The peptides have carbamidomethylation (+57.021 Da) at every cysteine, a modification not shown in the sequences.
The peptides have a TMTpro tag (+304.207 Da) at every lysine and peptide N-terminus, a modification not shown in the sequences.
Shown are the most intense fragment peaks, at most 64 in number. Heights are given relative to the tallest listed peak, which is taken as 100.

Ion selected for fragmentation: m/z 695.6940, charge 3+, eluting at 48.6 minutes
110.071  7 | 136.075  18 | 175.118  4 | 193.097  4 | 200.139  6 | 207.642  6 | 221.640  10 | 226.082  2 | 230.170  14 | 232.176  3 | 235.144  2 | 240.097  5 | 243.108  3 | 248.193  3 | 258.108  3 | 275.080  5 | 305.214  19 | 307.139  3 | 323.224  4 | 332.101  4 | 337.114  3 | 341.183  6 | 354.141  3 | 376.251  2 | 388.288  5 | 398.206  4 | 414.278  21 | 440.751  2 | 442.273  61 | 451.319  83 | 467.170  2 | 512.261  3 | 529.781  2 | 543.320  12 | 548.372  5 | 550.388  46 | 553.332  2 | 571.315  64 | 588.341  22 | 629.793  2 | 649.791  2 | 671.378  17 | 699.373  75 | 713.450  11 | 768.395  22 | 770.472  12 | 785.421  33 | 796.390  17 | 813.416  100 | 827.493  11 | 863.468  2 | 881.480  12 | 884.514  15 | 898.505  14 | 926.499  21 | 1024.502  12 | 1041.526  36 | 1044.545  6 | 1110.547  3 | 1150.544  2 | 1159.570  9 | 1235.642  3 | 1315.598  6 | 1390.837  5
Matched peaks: [(110.071, "imm H"), (136.075, "imm Y"), (221.640, "b1++"), (240.097, "internal EQ-H2O"), (243.108, "internal QN"), (258.108, "internal EQ"), (275.080, "internal CGG"), (305.214, "intact tag"), (332.101, "internal CGGG"), (341.183, "b3-H2O++"), (398.206, "b4-H2O++"), (414.278, "a1"), (442.273, "b1"), (451.319, "y1"), (512.261, "b6-H2O++"), (543.320, "a2"), (550.388, "y2"), (571.315, "b2"), (629.793, "b8++"), (649.791, "b9-NH3++"), (671.378, "a3"), (699.373, "b3"), (713.450, "y3"), (770.472, "y4"), (785.421, "a4"), (796.390, "b4-NH3"), (813.416, "b4"), (827.493, "y5"), (884.514, "y6"), (898.505, "a5"), (926.499, "b5"), (1024.502, "b6-NH3"), (1041.526, "b6"), (1044.545, "y7"), (1159.570, "y8"), (1315.598, "b9")]
Top candidate: HEQNIDCGGGYVK [0.99]
Chemical formula: C77[13C]14H143N21[15N]4O28S
Precursor error: -0.2 ppm
Bond coverage: 12 of 12
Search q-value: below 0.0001
Species: Mus musculus
Measured neutral mass: 2084.060 Da

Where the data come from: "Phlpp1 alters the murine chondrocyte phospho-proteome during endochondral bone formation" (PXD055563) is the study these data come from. The sample was obtained from Mus musculus. Experimental condition: material: chondrocytes; extract: total protein (unenriched); fraction: 09. Enzymatic digestion was performed using trypsin. Note that the instrument was Orbitrap Fusion Lumos.